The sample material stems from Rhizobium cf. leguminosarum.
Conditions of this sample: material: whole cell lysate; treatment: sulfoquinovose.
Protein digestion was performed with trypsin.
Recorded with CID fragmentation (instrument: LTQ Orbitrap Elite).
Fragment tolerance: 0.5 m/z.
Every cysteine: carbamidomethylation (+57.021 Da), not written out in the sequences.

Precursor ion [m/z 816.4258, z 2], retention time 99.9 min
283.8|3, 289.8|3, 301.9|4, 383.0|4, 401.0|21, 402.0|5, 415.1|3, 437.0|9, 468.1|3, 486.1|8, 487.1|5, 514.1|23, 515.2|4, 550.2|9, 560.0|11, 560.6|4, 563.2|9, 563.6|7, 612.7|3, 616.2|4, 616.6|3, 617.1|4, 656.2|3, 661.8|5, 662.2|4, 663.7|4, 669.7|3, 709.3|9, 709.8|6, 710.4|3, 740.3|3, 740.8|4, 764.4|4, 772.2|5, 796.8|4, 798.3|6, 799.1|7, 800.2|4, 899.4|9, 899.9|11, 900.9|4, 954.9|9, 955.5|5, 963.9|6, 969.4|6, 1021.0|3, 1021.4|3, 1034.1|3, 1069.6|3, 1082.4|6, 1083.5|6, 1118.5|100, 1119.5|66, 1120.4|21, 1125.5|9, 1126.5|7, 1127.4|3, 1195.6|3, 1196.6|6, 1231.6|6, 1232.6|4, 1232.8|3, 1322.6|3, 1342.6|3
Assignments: 437.0 [y3 +FDR], 550.2 [y4 +L], 764.4 [y6 +TI], 1021.4 [y8 +QE], 1118.5 [y9 +P], 560.0 [y9(2+)], 1231.6 [y10 +L], 616.2 [y10(2+)], 709.3 [y11(2+) +W], 401.0 [b3 +VDW], 514.1 [b4 +L], 969.4 [b8], 1082.4 [b9 +I], 1195.6 [b10 +L], 1342.6 [b11 +F], 383.0 [b3-18], 486.1 [a4], 402.0 [b3 isotope], 515.2 [b4 isotope], 1083.5 [b9 isotope], 1119.5 [y9 isotope], 1232.6 [y10 isotope]
Peptide call: VDWLPQETILFDR
Estimated probability: 0.99
Mods: none
Chemical formula: C76H114N18O22
Calculated mass: 1630.8355 Da
Explained intensity: 59%
Backbone bonds with an ion: 9 of 12
Residues whose order the peaks leave open: V1-D2, Q6-E7, D12-R13